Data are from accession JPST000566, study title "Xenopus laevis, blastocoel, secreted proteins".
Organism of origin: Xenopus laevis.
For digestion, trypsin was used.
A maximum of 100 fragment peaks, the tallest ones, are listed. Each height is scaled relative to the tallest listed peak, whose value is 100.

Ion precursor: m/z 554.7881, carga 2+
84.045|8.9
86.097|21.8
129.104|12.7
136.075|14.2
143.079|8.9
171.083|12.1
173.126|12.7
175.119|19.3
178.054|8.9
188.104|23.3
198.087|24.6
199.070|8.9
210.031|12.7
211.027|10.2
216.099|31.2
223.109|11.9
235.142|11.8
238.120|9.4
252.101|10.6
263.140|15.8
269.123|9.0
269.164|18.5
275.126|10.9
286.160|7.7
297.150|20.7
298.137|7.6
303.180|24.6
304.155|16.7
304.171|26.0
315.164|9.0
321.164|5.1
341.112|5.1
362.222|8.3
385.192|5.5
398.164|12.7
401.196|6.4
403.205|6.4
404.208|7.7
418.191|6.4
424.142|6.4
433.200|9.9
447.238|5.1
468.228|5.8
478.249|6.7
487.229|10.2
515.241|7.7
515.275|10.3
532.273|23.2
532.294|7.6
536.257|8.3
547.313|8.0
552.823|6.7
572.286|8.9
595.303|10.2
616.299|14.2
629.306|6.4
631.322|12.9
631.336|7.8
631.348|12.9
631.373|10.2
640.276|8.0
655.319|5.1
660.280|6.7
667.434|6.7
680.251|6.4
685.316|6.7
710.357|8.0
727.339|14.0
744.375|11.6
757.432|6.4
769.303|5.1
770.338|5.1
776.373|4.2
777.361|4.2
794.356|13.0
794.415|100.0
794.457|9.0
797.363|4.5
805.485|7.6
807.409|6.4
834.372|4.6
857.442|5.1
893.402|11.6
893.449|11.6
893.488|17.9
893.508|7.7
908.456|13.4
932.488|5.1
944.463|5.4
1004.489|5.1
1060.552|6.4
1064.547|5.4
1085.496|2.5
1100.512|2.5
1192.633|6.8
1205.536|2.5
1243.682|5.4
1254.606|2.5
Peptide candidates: {"NTVYVVEER": 0.99}
Modified residues: none | Chemical formula: C48H77N13O17 | Monoisotopic mass: 1107.5560 Da | Precursor error: +5.1 ppm | Share of listed intensity explained: 35% | Neutral mass: 1107.562 Da | Order taken from the database: N1-T2
Marked peaks: 84.05 [E-H2O immonium]; 136.08 [Y immonium]; 175.12 [y1]; 188.10 [a2]; 198.09 [b2-H2O]; 199.07 [b2-NH3]; 216.10 [b2]; 286.16 [y2-H2O]; 297.15 [b3-H2O]; 298.14 [b3-NH3]; 304.16 [y2]; 315.16 [b3]; 433.20 [y3]; 447.24 [y7++]; 515.24 [y4-NH3]; 532.27 [y4]; 631.34 [y5]; 776.37 [y6-H2O]; 777.36 [y6-NH3]; 794.42 [y6]; 893.49 [y7]